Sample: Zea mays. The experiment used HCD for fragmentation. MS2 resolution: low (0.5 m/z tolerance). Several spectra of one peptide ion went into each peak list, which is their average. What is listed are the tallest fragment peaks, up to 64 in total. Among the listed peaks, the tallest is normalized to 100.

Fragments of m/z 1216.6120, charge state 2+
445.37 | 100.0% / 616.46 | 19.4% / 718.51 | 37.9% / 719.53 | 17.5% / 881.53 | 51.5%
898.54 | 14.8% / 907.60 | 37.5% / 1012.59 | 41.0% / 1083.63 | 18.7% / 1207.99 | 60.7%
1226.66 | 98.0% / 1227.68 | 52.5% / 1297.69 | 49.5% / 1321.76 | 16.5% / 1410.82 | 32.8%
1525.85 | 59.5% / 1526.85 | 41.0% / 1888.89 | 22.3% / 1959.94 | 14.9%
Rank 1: RGYEVLYMVDAIDEYAVGQLK
Match probability: 99%
Also possible: n/a
Modified residues: none; Matched intensity: 94%; Backbone bonds with an ion: 10 of 20
Explained peaks: 445.37: y4; 1226.66: b10; 1207.99: precursor-H2O^2; 1525.85: b13; 1227.68: b10+i; 881.53: b7; 1297.69: b11; 1012.59: b8; 1526.85: b13+i; 718.51: b6; 907.60: y8; 1410.82: b12; 1888.89: b16; 1083.63: a9; 719.53: b6+i; 1321.76: y12